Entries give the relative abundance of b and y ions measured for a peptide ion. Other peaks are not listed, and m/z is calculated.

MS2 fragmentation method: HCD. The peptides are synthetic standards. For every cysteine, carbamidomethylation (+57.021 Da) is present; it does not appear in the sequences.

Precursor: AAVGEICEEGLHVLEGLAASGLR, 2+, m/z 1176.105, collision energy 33
143.081	5	b2
175.119	26	y1
242.150	13	b3
299.171	15	b4
345.224	15	y3
428.214	48	b5
432.257	26	y4
503.294	28	y5
541.298	22	b6
574.331	41	y6
611.849	10	y12++
687.415	9	y7
696.902	4	y14++
701.329	5	b7
744.436	83	y8
761.423	3	y15++
825.944	5	y16++
830.371	8	b8
873.479	56	y9
905.959	26	y17++
959.414	12	b9
962.501	22	y18++
986.563	100	y10
1016.435	10	b10
1027.023	8	y19++
1055.533	31	y20++
1085.631	72	y11
1105.068	17	y21++
1129.519	9	b11
1222.690	96	y12
1266.578	35	b12
1335.774	15	y13
1365.647	25	b13
1392.796	57	y14
1478.731	12	b14
1521.838	26	y15
1607.773	13	b15
1650.881	21	y16
1810.912	29	y17
1923.996	7	y18

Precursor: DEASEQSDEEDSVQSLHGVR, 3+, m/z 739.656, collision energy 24
175.119	7	y1
245.077	82	b2
316.114	35	b3
331.209	7	y3
403.146	15	b4
468.268	7	y4
532.189	4	b5
549.289	3	y10++
613.810	3	y11++
660.247	3	b6
668.384	5	y6
678.331	8	y12++
735.845	20	y13++
779.361	74	y14++
796.442	9	y7
843.390	58	y15++
907.911	45	y16++
951.427	100	y17++
982.543	4	y9
986.946	63	y18++

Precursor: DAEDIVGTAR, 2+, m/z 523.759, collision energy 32
175.119	7	y1
187.071	42	b2
246.156	4	y2
252.150	1	y5++
308.692	1	y6++
316.114	20	b3
347.204	5	y3
404.225	79	y4
430.727	1	y8++
431.141	42	b4
466.246	1	y9++
503.294	100	y5
544.225	7	b5
616.378	31	y6
643.293	1	b6
731.405	48	y7
860.447	23	y8
931.484	1	y9

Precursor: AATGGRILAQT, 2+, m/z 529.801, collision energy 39
120.066	79	y1
143.081	100	b2
244.129	13	b3
248.124	17	y2
301.151	20	b4
319.161	4	y3
514.273	44	b6
627.357	25	b7
701.430	6	y6
740.441	62	b8
758.452	18	y7
811.478	72	b9
815.473	78	y8
916.521	86	y9
939.537	17	b10
987.558	5	y10

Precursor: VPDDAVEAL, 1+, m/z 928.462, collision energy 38
132.102	6	y1
197.128	12	b2
203.139	4	y2
312.155	9	b3
427.182	50	b4
498.219	100	b5
597.288	10	b6
726.330	4	b7

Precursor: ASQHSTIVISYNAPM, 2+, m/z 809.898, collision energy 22
150.058	1	y1
247.111	100	y2
318.148	11	y3
432.191	2	y4
595.254	4	y5
651.328	8	b12++
682.286	5	y6
686.846	31	b13++
725.358	7	b7
795.371	4	y7
824.426	14	b8
894.439	2	y8
937.510	23	b9
1024.542	4	b10
1301.648	6	b12
1372.686	39	b13

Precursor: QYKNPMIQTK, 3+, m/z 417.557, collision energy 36
147.113	100	y1
248.160	92	y2
376.219	22	y3
489.303	67	y4
534.267	6	b4
620.344	26	y5
717.396	16	y6

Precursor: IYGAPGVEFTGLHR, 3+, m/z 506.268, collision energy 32
156.593	1	y2++
175.119	10	y1
241.645	1	y4++
277.155	7	b2
292.169	2	y5++
312.178	6	y2
334.176	12	b3
365.703	2	y6++
405.213	2	b4
425.262	2	y3
430.225	1	y7++
479.759	4	y8++
482.283	17	y4
502.266	2	b5
508.270	5	y9++
556.796	100	y10++
559.287	3	b6
583.331	21	y5
592.315	5	y11++
620.825	2	y12++
658.356	1	b7
702.357	2	y13++
730.399	25	y6
787.398	1	b8
859.442	30	y7
934.467	1	b9
958.510	7	y8
1015.532	15	y9
1112.585	8	y10
1183.622	1	y11
1240.643	1	y12